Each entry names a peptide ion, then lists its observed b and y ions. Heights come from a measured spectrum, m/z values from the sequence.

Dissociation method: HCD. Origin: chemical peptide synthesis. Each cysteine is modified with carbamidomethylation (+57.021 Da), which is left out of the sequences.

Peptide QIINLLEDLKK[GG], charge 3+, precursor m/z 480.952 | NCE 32
242.150	27	b_2+
251.671	2	y_3++
261.156	25	y_1+
355.234	12	b_3+
389.251	44	y_2+
430.248	5	y_6++
469.277	67	b_4+
486.790	6	y_7++
502.335	45	y_3+
543.811	3	y_8++
582.361	54	b_5+
590.850	2	b_10++
600.353	3	y_9++
617.362	59	y_4+
695.445	3	b_6+
746.404	100	y_5+
859.488	36	y_6+
972.572	14	y_7+
1086.615	7	y_8+

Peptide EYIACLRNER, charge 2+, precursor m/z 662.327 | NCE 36
175.119	81	y_1+
293.113	100	b_2+
304.162	5	y_2+
344.198	5	y_5++
406.197	18	b_3+
418.204	23	y_3+
424.214	5	y_6++
459.732	16	y_7++
477.234	5	b_4+
516.274	21	y_8++
574.306	3	y_4+
597.806	69	y_9++
637.265	3	b_5+
847.420	10	y_6+
906.450	8	b_7+
918.457	15	y_7+
1020.493	10	b_8+
1031.542	5	y_8+
1149.536	31	b_9+

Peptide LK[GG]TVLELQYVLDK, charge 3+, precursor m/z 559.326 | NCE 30
147.113	19	y_1+
262.140	28	y_2+
319.181	2	y_5++
335.218	4	b_5++
356.229	9	b_2+
375.224	50	y_3+
383.211	6	y_6++
399.740	9	b_6++
439.753	8	y_7++
456.282	4	b_7++
457.277	6	b_3+
474.292	33	y_4+
504.274	3	y_8++
520.311	3	b_8++
556.345	41	b_4+
637.356	98	y_5+
669.429	39	b_5+
765.414	64	y_6+
798.472	100	b_6+
878.498	34	y_7+
911.556	20	b_7+
1007.541	15	y_8+
1039.615	9	b_8+
1202.678	3	b_9+